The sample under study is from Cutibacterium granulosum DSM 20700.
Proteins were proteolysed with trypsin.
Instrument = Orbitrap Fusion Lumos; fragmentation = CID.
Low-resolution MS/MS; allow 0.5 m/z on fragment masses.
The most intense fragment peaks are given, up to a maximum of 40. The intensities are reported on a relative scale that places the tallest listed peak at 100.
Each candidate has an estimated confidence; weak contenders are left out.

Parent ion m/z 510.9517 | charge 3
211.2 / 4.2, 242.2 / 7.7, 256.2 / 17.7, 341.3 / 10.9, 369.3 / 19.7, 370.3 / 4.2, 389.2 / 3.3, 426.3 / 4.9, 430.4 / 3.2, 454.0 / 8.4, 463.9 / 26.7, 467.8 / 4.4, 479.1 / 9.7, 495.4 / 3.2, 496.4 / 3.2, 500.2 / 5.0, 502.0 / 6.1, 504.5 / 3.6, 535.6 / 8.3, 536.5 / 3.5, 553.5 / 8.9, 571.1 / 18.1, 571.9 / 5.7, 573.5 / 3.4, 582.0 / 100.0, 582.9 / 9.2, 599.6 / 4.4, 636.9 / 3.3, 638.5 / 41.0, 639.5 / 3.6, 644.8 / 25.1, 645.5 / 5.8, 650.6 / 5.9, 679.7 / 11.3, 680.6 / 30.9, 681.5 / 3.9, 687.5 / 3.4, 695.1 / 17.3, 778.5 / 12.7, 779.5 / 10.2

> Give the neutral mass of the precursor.
M = (m/z − 1.00728) × 3 = 1529.833 Da.

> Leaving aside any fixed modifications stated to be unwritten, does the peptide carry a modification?
No, there is none to report.

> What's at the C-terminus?
R = arginine.

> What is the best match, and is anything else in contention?
AALLGDRPGSYAIAR
ID confidence: 0.99

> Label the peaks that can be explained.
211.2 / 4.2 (?), 242.2 / 7.7 (?), 256.2 / 17.7 (b3), 341.3 / 10.9 (?), 369.3 / 19.7 (b4 or y7++), 370.3 / 4.2 (?), 389.2 / 3.3 (?), 426.3 / 4.9 (?), 430.4 / 3.2 (y4), 454.0 / 8.4 (?), 463.9 / 26.7 (y13+++), 467.8 / 4.4 (?), 479.1 / 9.7 (?), 495.4 / 3.2 (?), 496.4 / 3.2 (?), 500.2 / 5.0 (?), 502.0 / 6.1 (?), 504.5 / 3.6 (?), 535.6 / 8.3 (?), 536.5 / 3.5 (?), 553.5 / 8.9 (y10++), 571.1 / 18.1 (?), 571.9 / 5.7 (?), 573.5 / 3.4 (?), 582.0 / 100.0 (y11++), 582.9 / 9.2 (?), 599.6 / 4.4 (?), 636.9 / 3.3 (?), 638.5 / 41.0 (y12++), 639.5 / 3.6 (?), 644.8 / 25.1 (?), 645.5 / 5.8 (?), 650.6 / 5.9 (?), 679.7 / 11.3 (?), 680.6 / 30.9 (y6), 681.5 / 3.9 (y6 isotope), 687.5 / 3.4 (?), 695.1 / 17.3 (y13++), 778.5 / 12.7 (?), 779.5 / 10.2 (?)

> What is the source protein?
Large ribosomal subunit protein uL22 (rplV, U1G9Q9), residues 12 to 26.

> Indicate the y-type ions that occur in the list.
y4, y6, y10, y11, y12 and y13.

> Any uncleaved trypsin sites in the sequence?
None.